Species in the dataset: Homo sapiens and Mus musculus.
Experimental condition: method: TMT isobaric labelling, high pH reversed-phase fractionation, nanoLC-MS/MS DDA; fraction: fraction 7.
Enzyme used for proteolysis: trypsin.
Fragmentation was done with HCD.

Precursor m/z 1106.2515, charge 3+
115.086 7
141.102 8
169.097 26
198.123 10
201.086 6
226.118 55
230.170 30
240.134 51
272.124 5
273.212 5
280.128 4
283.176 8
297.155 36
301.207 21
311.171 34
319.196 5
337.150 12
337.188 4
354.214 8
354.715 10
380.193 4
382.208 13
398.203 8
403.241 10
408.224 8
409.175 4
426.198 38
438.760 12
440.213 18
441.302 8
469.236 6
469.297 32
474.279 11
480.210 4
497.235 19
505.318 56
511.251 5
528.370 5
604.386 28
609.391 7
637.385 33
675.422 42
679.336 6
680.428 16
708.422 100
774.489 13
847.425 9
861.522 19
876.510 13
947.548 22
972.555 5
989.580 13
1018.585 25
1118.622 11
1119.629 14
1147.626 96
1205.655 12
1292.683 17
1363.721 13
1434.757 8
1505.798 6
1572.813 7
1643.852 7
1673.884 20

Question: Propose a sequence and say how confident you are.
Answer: [TMT6plex]-APAPAAPAAAEPQAEAPAAAASSEQSVAVK[TMT6plex]E
Conf.: 0.99

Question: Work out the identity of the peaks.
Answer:
  141.102 internal PA-CO
  169.097 internal PA
  198.123 internal PQ-CO
  201.086 internal AE
  226.118 internal PQ
  230.170 tag ion
  240.134 internal APA
  272.124 internal AAE
  273.212 a1
  297.155 internal PQA
  301.207 b1
  311.171 internal APAA
  337.188 internal PAPA
  382.208 internal PAAAA
  408.224 internal PAPAA
  426.198 internal AEPQ
  440.213 internal PAAAE
  441.302 a3
  469.236 internal PAAAAS
  469.297 b3
  497.235 internal PQAEA
  505.318 y2
  528.370 internal AVK[TMT6plex]
  604.386 y3
  609.391 a5
  637.385 b5
  675.422 y4
  680.428 a6
  708.422 b6
  774.489 y5
  861.522 y6
  876.510 b8
  947.548 b9
  972.555 y7-NH3
  989.580 y7
  1018.585 b10
  1118.622 y8
  1119.629 a11
  1147.626 b11
  1205.655 y9
  1292.683 y10
  1363.721 y11
  1434.757 y12
  1505.798 y13
  1572.813 b15
  1643.852 b16
  1673.884 y15

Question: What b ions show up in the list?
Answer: b1, b3, b5, b6, b8, b9, b10, b11, b15 and b16.